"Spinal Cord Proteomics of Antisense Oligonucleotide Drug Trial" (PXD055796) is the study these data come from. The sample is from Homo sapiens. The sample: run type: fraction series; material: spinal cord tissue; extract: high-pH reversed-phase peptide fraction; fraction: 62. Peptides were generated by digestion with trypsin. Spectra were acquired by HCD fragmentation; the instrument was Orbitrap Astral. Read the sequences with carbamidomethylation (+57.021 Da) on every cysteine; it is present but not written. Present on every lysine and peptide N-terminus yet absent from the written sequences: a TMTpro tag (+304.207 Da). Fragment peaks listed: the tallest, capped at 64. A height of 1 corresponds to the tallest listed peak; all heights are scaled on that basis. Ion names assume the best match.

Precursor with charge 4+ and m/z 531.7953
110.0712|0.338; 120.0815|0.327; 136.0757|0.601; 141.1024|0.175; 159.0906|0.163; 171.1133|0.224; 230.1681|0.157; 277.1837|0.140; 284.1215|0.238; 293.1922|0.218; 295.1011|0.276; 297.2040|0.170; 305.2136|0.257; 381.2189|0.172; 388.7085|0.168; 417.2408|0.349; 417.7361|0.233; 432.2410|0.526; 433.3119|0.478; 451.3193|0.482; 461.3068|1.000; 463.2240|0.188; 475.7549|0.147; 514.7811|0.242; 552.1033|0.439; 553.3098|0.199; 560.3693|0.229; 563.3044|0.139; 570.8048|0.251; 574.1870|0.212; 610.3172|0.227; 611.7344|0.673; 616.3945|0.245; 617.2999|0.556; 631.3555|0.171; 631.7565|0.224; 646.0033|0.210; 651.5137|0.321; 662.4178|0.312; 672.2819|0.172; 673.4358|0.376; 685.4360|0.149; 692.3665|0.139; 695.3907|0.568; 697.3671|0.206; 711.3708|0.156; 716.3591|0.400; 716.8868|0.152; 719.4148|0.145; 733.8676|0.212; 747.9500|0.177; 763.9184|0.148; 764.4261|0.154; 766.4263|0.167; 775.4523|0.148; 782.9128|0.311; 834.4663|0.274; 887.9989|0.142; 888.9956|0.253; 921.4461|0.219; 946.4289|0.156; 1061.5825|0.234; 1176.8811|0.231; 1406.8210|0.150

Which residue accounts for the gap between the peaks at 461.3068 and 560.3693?
Taking the difference yields 99.0625, in agreement with valine (V), residue mass 99.0684.

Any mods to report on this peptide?
Yes. To report: deamidation on N5.

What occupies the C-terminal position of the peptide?
Lysine [K].

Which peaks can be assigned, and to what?
451.3193 is y1, 695.3907 is y3, 766.4263 is y4, 432.2410 is y5(2+), 475.7549 is y6(2+), 782.9128 is y12(2+), 461.3068 is b2, 560.3693 is b3, 1061.5825 is b8, 433.3119 is a2, 284.1215 is internal-PAD, 305.2136 is cleaved tag

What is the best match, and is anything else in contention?
GVVTN(+0.98)GLDLSPADEK 90%

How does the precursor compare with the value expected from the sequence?
Calculated m/z 531.7975 implies an error of -4.1 ppm.

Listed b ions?
b2, b3 and b8.